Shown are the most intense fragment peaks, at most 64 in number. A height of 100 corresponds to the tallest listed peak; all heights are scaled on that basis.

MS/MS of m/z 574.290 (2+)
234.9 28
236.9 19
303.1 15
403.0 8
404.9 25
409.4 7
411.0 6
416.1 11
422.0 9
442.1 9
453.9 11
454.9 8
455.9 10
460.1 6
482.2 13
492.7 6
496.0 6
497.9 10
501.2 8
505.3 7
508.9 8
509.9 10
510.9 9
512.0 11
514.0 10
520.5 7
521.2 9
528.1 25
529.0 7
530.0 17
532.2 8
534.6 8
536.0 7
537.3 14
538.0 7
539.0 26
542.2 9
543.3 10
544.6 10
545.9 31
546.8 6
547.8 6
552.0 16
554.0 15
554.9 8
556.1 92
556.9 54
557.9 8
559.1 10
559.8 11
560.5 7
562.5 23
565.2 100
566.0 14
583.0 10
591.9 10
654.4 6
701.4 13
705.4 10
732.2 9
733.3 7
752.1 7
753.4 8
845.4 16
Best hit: W[+31.9898]DLGDIIGAR - less likely
Peak annotations:
303.1	y3
416.1	y4
701.4	y7
732.2	b6
845.4	b7
565.2	prec-H2O++

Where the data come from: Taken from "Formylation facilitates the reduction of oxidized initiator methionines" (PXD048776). The sample was obtained from Escherichia coli. Recorded for this sample: method: C18 nanoLC, Orbitrap Fusion Lumos, positive mode, DDA CID. The peptides result from digestion with trypsin. Ion dissociation was performed by CID. Fragment masses are of low resolution, good to about 0.5 m/z.